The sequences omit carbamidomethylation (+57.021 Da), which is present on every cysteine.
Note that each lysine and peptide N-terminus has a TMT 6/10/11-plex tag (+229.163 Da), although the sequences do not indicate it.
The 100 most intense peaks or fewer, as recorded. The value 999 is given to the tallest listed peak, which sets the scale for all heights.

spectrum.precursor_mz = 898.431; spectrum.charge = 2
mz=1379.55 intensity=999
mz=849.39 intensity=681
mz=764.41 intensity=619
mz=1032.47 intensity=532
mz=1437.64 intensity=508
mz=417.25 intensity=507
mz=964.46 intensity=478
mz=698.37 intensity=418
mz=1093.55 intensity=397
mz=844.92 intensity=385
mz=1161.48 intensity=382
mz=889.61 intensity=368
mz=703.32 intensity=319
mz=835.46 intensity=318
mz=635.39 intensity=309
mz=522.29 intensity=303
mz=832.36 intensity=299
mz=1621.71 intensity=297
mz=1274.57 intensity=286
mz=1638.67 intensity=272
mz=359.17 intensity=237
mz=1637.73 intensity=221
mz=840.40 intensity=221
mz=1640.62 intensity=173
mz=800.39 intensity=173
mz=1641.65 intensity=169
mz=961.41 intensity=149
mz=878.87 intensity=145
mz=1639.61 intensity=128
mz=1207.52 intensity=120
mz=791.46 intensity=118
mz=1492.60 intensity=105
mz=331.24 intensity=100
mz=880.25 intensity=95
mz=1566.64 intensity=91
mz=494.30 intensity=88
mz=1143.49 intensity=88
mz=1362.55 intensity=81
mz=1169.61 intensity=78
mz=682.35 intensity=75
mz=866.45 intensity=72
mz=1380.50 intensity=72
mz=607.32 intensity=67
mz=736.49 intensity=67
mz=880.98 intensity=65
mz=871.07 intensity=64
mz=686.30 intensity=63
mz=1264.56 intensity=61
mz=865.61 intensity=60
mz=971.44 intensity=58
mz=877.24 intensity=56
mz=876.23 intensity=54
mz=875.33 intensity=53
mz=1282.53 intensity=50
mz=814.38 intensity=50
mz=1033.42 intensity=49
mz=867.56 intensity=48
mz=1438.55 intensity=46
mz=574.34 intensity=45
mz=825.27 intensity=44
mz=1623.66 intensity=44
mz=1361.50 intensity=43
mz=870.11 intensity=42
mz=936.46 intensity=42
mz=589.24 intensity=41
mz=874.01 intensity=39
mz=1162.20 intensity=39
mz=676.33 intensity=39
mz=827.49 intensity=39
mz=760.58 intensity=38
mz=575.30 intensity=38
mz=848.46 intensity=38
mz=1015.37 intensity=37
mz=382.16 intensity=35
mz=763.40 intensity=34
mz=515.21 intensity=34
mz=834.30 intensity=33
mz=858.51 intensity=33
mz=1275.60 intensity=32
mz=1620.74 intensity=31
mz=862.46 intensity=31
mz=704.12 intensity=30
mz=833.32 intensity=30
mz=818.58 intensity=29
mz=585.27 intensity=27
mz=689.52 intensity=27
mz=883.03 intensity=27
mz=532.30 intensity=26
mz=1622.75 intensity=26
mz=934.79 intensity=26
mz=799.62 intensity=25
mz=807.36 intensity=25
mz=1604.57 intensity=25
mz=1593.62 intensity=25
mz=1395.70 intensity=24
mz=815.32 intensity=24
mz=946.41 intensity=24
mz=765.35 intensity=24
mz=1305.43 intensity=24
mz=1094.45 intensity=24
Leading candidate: EYLEAEENGDLER (prob. 0.99)
Bonds covered: 12 of 12
Taxon: Homo sapiens
Measured neutral mass: 1794.847 Da
Residues the ladder does not order: none
Fragment ions: 417.25 [y(3)], 532.30 [y(4)], 589.24 [y(5)], 703.32 [y(6)], 832.36 [y(7)], 961.41 [y(8)], 1032.47 [y(9)], 1161.48 [y(10)], 1274.57 [y(11)], 1437.64 [y(12)], 359.17 [b(1)], 522.29 [b(2)], 635.39 [b(3)], 764.41 [b(4)], 835.46 [b(5)], 964.46 [b(6)], 1093.55 [b(7)], 1207.52 [b(8)], 1264.56 [b(9)], 1379.55 [b(10)], 1492.60 [b(11)], 1621.71 [b(12)], 515.21 [y(4)-NH3], 686.30 [y(6)-NH3], 814.38 [y(7)-H2O], 1015.37 [y(9)-NH3], 1143.49 [y(10)-H2O], 946.41 [b(6)-H2O], 1361.50 [b(10)-H2O], 1362.55 [b(10)-NH3], 331.24 [a(1)], 494.30 [a(2)], 607.32 [a(3)], 736.49 [a(4)], 807.36 [a(5)], 936.46 [a(6)], 889.61 [precursor-H2O++], 704.12 [y(6) 13C], 765.35 [b(4) 13C], 833.32 [y(7) 13C], 1033.42 [y(9) 13C], 1094.45 [b(7) 13C], 1275.60 [y(11) 13C], 1380.50 [b(10) 13C], 1438.55 [y(12) 13C], 1622.75 [b(12) 13C]

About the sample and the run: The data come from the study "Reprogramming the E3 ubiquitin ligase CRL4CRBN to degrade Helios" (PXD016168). Sample: Homo sapiens. Digest: trypsin. How were the spectra acquired? On Orbitrap Fusion Lumos, using CID. Fragments were measured at unit resolution, so match them within 0.5 m/z.